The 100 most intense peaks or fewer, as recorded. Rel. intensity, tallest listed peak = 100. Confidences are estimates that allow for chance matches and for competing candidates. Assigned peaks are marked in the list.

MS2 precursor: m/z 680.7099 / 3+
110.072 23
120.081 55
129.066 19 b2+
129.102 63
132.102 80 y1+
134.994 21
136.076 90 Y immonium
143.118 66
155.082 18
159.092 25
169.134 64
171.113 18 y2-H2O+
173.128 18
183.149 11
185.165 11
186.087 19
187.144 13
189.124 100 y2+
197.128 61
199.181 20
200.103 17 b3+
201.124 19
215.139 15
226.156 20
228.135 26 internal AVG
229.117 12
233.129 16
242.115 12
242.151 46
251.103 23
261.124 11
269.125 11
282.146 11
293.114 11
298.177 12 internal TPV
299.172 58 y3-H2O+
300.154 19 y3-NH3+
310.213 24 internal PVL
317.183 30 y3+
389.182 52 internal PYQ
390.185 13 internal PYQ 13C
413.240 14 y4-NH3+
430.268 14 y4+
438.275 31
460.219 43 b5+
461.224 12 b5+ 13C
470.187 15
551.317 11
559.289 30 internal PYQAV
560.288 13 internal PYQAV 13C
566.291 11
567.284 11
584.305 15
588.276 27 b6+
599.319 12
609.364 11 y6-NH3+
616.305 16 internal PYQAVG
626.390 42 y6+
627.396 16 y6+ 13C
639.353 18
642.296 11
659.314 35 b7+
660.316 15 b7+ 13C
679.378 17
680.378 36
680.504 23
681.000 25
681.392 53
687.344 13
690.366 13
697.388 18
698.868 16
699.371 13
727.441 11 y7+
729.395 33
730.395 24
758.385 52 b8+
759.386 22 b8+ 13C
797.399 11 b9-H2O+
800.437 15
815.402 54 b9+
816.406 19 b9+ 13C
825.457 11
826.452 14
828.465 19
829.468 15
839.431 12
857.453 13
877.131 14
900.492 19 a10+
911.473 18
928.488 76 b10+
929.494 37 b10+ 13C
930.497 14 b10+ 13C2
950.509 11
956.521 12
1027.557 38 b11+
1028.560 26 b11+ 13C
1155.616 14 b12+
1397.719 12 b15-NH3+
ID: AGAPYQAVGLVQGTTPVLQGL (99%)
Theoretical neutral mass: 2039.1051 Da | Matched intensity: 50% | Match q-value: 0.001 | From protein: D-3-phosphoglycerate dehydrogenase (PHGDH, O43175) | Location: 428-448

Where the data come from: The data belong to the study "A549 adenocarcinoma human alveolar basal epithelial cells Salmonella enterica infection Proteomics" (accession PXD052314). The study's record names Escherichia coli and Homo sapiens. Sample conditions: strain: A549; material: cells. Prep note: protease digestion skipped. For these measurements the instrument was Orbitrap Exploris 480 and fragmentation was done by HCD.